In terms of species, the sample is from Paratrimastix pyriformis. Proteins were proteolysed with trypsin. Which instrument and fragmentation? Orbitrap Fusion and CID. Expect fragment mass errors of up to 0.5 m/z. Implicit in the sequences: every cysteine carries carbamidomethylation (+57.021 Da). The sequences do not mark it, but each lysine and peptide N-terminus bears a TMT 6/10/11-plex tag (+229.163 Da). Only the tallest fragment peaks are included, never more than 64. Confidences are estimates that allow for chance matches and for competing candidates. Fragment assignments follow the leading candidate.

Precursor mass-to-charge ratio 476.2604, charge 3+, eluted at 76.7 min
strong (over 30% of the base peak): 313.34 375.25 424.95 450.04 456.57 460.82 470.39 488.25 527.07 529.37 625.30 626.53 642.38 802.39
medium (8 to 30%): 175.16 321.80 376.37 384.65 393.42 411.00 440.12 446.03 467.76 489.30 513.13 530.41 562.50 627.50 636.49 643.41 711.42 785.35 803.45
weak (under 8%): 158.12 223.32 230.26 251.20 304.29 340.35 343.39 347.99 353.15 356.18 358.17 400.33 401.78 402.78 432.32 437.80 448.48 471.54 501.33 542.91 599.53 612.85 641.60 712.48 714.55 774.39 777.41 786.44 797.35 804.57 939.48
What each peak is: 158.12: y1-NH3+, 175.16: y1+, 313.34: y5++, 321.80: b4++, 358.17: y3-NH3+, 375.25: y3+, 376.37: y3+ isotope, 384.65: y6-NH3++ or y6-H2O++, 393.42: y6++, 400.33: b2+, 401.78: b5++, 450.04: y7++, 488.25: y4+, 489.30: y4+ isotope, 501.33: a3+, 527.07: b7++, 529.37: b3+, 530.41: b3+ isotope, 542.91: y9++, 562.50: b8++, 625.30: y5+, 642.38: b4+, 643.41: b4+ isotope, 785.35: y6+, 786.44: y6+ isotope, 802.39: b5+, 803.45: b5+ isotope, 939.48: b6+
Best hit: IGELCHIAER
Confidence: firm, 99%
PTMs: only the fixed ones
Elemental formula: C58[13C]4H104N17[15N]O18S
Calculated monoisotopic mass: 1425.7601 Da
Error: -0.5 ppm
Matched intensity: 65%
Bond coverage: 9 of 9
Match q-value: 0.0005
From protein: T-complex protein 1 subunit zeta 2 (PAPYR_10494, A0ABQ8U8P9)
Taxon: Paratrimastix pyriformis
Peptide ends: one end was not made by the enzyme
Residues the ladder does not order: none